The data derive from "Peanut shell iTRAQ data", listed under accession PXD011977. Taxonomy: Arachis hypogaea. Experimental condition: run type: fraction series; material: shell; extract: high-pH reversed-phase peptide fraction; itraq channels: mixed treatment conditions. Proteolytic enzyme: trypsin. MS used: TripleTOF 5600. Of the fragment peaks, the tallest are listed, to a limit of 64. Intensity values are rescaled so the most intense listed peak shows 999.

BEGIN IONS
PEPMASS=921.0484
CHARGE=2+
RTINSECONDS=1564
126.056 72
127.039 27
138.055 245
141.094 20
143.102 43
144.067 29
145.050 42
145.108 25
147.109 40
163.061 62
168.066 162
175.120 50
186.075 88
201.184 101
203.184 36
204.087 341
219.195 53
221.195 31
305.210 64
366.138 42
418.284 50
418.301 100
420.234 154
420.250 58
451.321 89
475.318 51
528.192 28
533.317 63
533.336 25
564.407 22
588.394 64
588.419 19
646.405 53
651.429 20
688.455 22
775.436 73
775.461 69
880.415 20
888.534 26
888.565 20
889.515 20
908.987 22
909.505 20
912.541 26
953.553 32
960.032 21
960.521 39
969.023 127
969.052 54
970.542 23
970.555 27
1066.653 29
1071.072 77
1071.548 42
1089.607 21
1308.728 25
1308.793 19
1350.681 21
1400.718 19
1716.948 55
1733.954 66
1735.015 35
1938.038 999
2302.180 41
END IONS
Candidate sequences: {"(itraq8)-DILEISNTSLK(itraq8)": "90%"}
PTMs: an iTRAQ 8-plex tag on the N-terminus and an iTRAQ 8-plex tag on K11
Formula: C67[13C]14H141N19[15N]2O26
Mass error: +3.0 ppm
Explained intensity: 15%
Stretches of unproven order: S6-N7
Fragment matches:
- b1, 420.234
- y1, 451.321
- b4, 775.461
- tag ion, 305.210
- b2, 533.317
- b3, 646.405
- y6, 953.553
- y7, 1066.653
- b5, 888.534
- precursor-NH3^2, 912.541
- y2, 564.407
- b7, 1089.607
- y3, 651.429
- y9, 1308.793